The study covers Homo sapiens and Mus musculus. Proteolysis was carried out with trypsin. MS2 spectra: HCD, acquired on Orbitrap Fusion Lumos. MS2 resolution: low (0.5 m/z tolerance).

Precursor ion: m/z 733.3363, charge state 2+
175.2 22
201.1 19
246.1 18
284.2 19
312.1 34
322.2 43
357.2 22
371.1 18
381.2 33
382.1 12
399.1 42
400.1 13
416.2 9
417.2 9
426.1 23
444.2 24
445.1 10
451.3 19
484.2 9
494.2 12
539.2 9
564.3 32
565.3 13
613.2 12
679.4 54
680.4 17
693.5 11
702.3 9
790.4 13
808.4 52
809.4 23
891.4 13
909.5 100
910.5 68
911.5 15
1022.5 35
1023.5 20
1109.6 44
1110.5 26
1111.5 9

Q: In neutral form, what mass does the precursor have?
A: M = (m/z − 1.00728) × 2 = 1464.658 Da.

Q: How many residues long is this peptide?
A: Its length is 11 residues.

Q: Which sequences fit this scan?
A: C[Nethylmaleimide]QSLTEDLEFR [secure, 99%]

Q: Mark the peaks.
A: 175.2 [y1], 201.1 [a1], 322.2 [y2], 357.2 [b2], 416.2 [a3], 426.1 [b3-H2O], 444.2 [b3], 445.1 [b3 isotope], 451.3 [y3], 539.2 [b4-H2O], 564.3 [y4], 565.3 [y4 isotope], 679.4 [y5], 680.4 [y5 isotope], 790.4 [y6-H2O], 808.4 [y6], 809.4 [y6 isotope], 891.4 [y7-H2O], 909.5 [y7], 910.5 [y7 isotope], 1022.5 [y8], 1023.5 [y8 isotope], 1109.6 [y9], 1110.5 [y9 isotope]

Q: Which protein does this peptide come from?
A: Lamin-B1 (LMNB1, P20700, Homo sapiens), residues 198 to 208 (not unique: other genes encoding it, 1).

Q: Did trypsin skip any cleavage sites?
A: Missed cleavages: none.